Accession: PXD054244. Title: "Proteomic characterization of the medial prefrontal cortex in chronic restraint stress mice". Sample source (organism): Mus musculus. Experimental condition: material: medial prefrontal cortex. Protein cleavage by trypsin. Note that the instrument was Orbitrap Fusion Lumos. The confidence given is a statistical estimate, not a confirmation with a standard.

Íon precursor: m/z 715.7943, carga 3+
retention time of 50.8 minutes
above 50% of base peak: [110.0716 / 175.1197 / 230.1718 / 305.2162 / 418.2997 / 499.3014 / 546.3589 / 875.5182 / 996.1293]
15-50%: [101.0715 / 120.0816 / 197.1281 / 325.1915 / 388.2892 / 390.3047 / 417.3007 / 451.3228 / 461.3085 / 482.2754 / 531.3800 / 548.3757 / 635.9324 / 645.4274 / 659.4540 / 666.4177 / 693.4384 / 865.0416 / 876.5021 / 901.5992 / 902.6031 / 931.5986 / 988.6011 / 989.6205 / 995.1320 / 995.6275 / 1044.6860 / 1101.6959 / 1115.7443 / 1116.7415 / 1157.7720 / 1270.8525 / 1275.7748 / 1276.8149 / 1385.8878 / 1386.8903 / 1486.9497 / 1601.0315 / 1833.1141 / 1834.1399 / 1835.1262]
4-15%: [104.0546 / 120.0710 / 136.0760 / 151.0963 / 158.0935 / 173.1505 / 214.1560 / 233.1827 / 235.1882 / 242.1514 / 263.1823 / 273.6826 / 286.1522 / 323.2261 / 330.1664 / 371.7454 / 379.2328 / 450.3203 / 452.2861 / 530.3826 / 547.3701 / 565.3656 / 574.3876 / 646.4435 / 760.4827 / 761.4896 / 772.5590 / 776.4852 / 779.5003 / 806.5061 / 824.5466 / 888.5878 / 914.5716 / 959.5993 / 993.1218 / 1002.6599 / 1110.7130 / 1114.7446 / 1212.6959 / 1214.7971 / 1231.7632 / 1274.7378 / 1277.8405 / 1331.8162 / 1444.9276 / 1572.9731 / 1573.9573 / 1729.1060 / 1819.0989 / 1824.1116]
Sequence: [+304.2071]-LQLTDLLIK[+304.2071]PVQR - firm, 99%
Modified residues: a TMTpro tag on the N-terminus and a TMTpro tag on K9
Precursor mass error: +3.2 ppm
Intensity explained: 43%
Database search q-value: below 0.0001
From protein: Triple functional domain protein (Trio, Q0KL02)
Location: 2091-2103
Precursor neutral mass: 2144.361 Da
Explained peaks:
mz,ion
175.1197,y1
499.3014,y4
931.5986,y5
1044.6860,y6
1157.7720,y7
1270.8525,y8
635.9324,y8^2
1385.8878,y9
693.4384,y9^2
1486.9497,y10
418.2997,b1
546.3589,b2
659.4540,b3
760.4827,b4
875.5182,b5
988.6011,b6
1101.6959,b7
158.0935,y1-NH3
286.1522,y2-NH3
482.2754,y4-NH3
914.5716,y5-NH3
390.3047,a1
330.1664,LTD internal
772.5590,LLIK[+304.2071] internal
101.0715,immonium Q
305.2162,whole tag
1386.8903,y9 13C